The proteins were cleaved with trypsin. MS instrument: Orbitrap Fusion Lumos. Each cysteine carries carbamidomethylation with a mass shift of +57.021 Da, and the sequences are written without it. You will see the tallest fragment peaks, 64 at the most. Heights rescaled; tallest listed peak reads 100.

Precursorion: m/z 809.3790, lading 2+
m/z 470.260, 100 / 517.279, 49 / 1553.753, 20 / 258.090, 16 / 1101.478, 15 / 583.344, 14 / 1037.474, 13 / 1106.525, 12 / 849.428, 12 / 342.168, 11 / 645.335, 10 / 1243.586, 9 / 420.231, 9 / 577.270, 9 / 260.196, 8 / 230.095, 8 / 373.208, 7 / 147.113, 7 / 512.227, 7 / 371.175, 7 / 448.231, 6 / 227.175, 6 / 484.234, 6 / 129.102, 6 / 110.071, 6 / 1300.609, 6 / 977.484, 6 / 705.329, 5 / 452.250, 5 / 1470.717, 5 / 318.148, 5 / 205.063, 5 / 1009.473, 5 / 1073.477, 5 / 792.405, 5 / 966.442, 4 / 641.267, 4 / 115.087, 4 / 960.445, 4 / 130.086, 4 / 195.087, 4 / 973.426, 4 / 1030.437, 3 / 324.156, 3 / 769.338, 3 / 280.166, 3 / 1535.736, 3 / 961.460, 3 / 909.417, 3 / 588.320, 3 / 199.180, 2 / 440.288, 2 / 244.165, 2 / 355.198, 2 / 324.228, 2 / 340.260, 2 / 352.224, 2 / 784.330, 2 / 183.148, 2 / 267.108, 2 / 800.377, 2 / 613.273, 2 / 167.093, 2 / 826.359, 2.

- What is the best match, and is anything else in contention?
  M[Oxidation]GLGHEQGFGAPCLK
Confidence in the match: 99%
Other possibilities: -

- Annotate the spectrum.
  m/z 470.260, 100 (?) / 517.279, 49 (y4) / 1553.753, 20 (?) / 258.090, 16 (int. PC) / 1101.478, 15 (b11) / 583.344, 14 (?) / 1037.474, 13 (b11-CH4SO) / 1106.525, 12 (y10) / 849.428, 12 (y8) / 342.168, 11 (?) / 645.335, 10 (y6) / 1243.586, 9 (y11) / 420.231, 9 (y3) / 577.270, 9 (b6-CH4SO) / 260.196, 8 (y2) / 230.095, 8 (int. PC-CO) / 373.208, 7 (?) / 147.113, 7 (y1) / 512.227, 7 (b5) / 371.175, 7 (int. PCL) / 448.231, 6 (b5-CH4SO) / 227.175, 6 (?) / 484.234, 6 (a5) / 129.102, 6 (y1-H2O) / 110.071, 6 (H immonium) / 1300.609, 6 (y12) / 977.484, 6 (y9) / 705.329, 5 (b7-CH4SO) / 452.250, 5 (?) / 1470.717, 5 (y14) / 318.148, 5 (b3) / 205.063, 5 (b2) / 1009.473, 5 (?) / 1073.477, 5 (a11) / 792.405, 5 (y7) / 966.442, 4 (b10-CH4SO) / 641.267, 4 (b6) / 115.087, 4 (?) / 960.445, 4 (y9-NH3) / 130.086, 4 (y1-NH3) / 195.087, 4 (int. GH) / 973.426, 4 (b9) / 1030.437, 3 (b10) / 324.156, 3 (?) / 769.338, 3 (b7) / 280.166, 3 (?) / 1535.736, 3 (?) / 961.460, 3 (?) / 909.417, 3 (b9-CH4SO) / 588.320, 3 (y5) / 199.180, 2 (?) / 440.288, 2 (?) / 244.165, 2 (?) / 355.198, 2 (?) / 324.228, 2 (?) / 340.260, 2 (?) / 352.224, 2 (?) / 784.330, 2 (?) / 183.148, 2 (?) / 267.108, 2 (int. HE) / 800.377, 2 (parent-H2O++) / 613.273, 2 (a6) / 167.093, 2 (int. GH-CO) / 826.359, 2 (b8).

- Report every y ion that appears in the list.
  y1, y2, y3, y4, y5, y6, y7, y8, y9, y10, y11, y12 and y14.

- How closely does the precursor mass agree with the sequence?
  The calculated m/z comes out at 809.3792, for an error of -0.3 ppm.